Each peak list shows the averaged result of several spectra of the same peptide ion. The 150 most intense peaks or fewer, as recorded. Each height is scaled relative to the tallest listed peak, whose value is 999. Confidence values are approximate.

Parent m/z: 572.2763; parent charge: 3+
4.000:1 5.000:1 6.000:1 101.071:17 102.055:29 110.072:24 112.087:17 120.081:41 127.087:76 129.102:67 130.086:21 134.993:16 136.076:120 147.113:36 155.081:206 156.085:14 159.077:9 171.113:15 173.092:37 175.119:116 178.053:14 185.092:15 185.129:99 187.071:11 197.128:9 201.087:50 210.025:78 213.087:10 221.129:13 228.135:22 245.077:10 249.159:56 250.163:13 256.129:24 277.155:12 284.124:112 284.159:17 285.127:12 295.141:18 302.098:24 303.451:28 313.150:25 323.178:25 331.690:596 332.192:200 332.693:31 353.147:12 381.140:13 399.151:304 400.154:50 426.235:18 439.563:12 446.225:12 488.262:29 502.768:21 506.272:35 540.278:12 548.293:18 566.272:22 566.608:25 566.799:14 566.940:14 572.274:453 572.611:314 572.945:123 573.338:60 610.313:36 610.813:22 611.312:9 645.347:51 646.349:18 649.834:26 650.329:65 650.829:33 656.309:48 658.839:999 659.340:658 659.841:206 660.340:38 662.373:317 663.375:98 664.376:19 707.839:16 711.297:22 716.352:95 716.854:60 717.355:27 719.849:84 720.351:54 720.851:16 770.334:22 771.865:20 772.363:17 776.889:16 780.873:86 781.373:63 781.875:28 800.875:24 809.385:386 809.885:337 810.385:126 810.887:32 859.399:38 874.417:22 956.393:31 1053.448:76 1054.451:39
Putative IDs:
1. PGEDPSQLNDPAYRR [secure]
Modified residues: none
Chemical formula: C72H111N23O26
Intensity explained: 87%
Bond coverage: 10 of 14
Order not shown by the fragments: N9-D10, P11-R14
Peak annotations: immonium Q at 101.071; immonium E at 102.055; immonium R-NH3 at 112.087; a2 at 127.087; immonium Y at 136.076; b2 at 155.081; b2 M+1 at 156.085; int GE-CO at 159.077; y1 at 175.119; int PS at 185.092; int GE at 187.071; int DP at 213.087; int LN at 228.135; int ED at 245.077; a3 at 256.129; b3 at 284.124; b3 M+1 at 285.127; int PSQ-H2O at 295.141; int GED at 302.098; int PSQ at 313.150; y5-NH3(2+) at 323.178; y5(2+) at 331.690; y5(2+) M+1 at 332.192; y5(2+) M+2 at 332.693; b4-H2O at 381.140; b4 at 399.151; b4 M+1 at 400.154; int PSQL at 426.235; y7(2+) at 446.225; int PAYR at 488.262; y8(2+) at 502.768; int PSQLN at 540.278; y4-NH3 at 548.293; parent-H2O(3+) at 566.272; parent-H2O(3+) M+1 at 566.608; y9(2+) at 566.799; parent-H2O(3+) M+2 at 566.940; parent(3+) at 572.274; parent(3+) M+1 at 572.611; parent(3+) M+2 at 572.945; y10(2+) at 610.313; y10(2+) M+1 at 610.813; y10(2+) M+2 at 611.312; y5-NH3 at 645.347; y5-NH3 M+1 at 646.349; y11-H2O(2+) at 649.834; y11-NH3(2+) at 650.329; y11-NH3(2+) M+1 at 650.829; y11(2+) at 658.839; y11(2+) M+1 at 659.340; y11(2+) M+2 at 659.841; y11(2+) M+3 at 660.340; y5 at 662.373; y5 M+1 at 663.375; y5 M+2 at 664.376; y12-NH3(2+) at 707.839; b7 at 711.297; y12(2+) at 716.352; y12(2+) M+1 at 716.854; y12(2+) M+2 at 717.355; y13-H2O(2+) at 771.865; y13-H2O(2+) M+1 at 772.363; y13(2+) at 780.873; y13(2+) M+1 at 781.373; y13(2+) M+2 at 781.875; y14-NH3(2+) at 800.875; y14(2+) at 809.385; y14(2+) M+1 at 809.885; y14(2+) M+2 at 810.385; y14(2+) M+3 at 810.887; y7-NH3 at 874.417; b10 at 1053.448; b10 M+1 at 1054.451

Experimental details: The sample was obtained from Escherichia coli. Peptides were fragmented with HCD.